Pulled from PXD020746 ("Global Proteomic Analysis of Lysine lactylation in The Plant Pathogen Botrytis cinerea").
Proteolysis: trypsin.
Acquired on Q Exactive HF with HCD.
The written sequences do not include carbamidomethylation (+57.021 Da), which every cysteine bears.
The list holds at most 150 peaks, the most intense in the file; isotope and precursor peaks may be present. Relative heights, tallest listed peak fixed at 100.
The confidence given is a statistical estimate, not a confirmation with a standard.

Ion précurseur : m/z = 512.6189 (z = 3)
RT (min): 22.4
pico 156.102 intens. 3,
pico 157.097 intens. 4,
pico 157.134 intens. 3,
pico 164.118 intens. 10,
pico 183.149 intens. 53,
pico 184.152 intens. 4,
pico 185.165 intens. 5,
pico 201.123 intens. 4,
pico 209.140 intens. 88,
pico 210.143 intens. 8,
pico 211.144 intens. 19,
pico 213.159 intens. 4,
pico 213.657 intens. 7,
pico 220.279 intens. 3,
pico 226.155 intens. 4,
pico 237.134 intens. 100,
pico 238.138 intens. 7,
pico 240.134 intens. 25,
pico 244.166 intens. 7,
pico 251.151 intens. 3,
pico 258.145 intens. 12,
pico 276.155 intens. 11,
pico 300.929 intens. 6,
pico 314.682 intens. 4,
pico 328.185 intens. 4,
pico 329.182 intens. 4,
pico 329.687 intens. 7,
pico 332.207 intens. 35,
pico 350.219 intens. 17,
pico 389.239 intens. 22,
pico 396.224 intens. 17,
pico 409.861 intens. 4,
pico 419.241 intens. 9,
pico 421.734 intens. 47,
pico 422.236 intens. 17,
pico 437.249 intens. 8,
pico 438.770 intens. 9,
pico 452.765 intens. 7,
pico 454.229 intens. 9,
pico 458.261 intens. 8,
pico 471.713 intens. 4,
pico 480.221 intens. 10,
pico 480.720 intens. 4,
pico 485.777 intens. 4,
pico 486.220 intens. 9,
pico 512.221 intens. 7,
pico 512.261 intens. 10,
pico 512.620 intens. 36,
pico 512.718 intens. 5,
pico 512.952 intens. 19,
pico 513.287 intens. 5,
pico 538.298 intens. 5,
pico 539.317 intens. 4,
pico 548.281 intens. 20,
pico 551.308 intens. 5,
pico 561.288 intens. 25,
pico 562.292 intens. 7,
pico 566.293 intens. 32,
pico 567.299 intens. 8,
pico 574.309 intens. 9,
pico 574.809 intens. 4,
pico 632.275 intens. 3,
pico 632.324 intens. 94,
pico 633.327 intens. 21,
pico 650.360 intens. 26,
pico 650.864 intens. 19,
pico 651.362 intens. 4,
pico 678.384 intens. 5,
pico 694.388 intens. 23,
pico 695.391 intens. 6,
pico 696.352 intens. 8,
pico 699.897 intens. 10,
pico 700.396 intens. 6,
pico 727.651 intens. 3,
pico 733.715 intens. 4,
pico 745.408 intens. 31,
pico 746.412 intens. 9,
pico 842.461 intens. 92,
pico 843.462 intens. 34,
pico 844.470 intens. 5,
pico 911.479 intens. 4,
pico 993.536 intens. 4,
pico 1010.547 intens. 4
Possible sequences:
#1 HVLSEKPIAGDLEK	0.99
PTMs: none
Formula: C68H114N18O22
Monoisotopic mass: 1534.8355 Da
Precursor error: -0.4 ppm
Share of listed intensity explained: 84%
Backbone bonds with an ion: 11 of 13
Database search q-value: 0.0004
Measured neutral mass: 1534.835 Da
Assigned peaks: 276.16: y2, 389.24: y3, 561.29: y5, 632.32: y6, 745.41: y7, 842.46: y8, 421.73: y8^2, 485.78: y9^2, 650.36: y12^2, 699.90: y13^2, 237.13: b2, 350.22: b3, 437.25: b4, 566.29: b5, 694.39: b6, 396.22: b7^2, 452.77: b8^2, 574.31: b11^2, 258.15: y2-H2O, 332.21: b3-H2O, 419.24: b4-H2O, 548.28: b5-H2O, 209.14: a2, 538.30: a5, 512.62: parent^3, 183.15: int. PI-CO, 185.17: int. VL-CO, 201.12: int. LS, 211.14: int. PI, 213.16: int. VL, 226.16: int. KP, 454.23: int. PIAGD, 458.26: int. LSEK, 184.15: int. PI-CO iso1, 210.14: a2 iso1, 238.14: b2 iso1, 422.24: y8^2 iso1, 512.95: parent^3 iso1, 513.29: parent^3 iso2, 562.29: y5 iso1, 567.30: b5 iso1, 574.81: b11^2 iso1, 633.33: y6 iso1, 650.86: y12^2 iso1, 651.36: y12^2 iso2, 695.39: b6 iso1, 700.40: y13^2 iso1, 746.41: y7 iso1, 843.46: y8 iso1, 844.47: y8 iso2